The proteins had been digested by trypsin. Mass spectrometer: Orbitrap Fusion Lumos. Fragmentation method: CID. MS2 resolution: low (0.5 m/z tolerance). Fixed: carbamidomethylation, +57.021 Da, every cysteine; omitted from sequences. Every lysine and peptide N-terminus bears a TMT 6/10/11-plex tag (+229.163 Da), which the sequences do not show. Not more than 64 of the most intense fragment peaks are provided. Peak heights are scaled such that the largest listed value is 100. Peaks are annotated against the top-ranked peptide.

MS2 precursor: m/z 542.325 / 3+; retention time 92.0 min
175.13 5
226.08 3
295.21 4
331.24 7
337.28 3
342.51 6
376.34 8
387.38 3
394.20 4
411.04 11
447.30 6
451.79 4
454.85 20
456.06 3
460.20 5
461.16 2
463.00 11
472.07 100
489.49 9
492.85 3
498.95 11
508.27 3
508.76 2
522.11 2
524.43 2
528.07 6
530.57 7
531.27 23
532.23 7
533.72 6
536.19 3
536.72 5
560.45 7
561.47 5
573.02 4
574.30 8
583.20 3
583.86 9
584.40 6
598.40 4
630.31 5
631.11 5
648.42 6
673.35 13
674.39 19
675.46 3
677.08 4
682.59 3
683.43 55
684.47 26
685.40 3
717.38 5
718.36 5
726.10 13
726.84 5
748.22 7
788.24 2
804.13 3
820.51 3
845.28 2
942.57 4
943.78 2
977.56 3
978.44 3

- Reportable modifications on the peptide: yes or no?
  Negative.

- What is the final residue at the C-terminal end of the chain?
  It is arginine (R).

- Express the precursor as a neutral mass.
  From (m/z − 1.00728) × 3 we get 1623.953 Da.

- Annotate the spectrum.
  y1 (175.13), y3 (331.24), b8++ (454.85), y4 (460.20), y4 13C (461.16), y10-H2O++ (463.00), y10++ (472.07), b9-H2O++ (489.49), y5 (531.27), y5 13C (532.23), b11-H2O++ (574.30), b11++ (583.86), b4 (584.40), y6 (630.31), b5 (683.43), b5 13C (684.47), y7 (717.38), b14++ (726.10), y10 (942.57)

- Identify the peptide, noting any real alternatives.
  LALGVPGASVAEGVR
Confidence: confident, 99%

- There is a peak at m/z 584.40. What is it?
  The signal at m/z 584.40 is annotated b4: the first 4 residues (LALG), charge 1+.

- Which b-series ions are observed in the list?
  b4, b5, b8, b11 and b14.

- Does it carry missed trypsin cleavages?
  Missed sites: 0.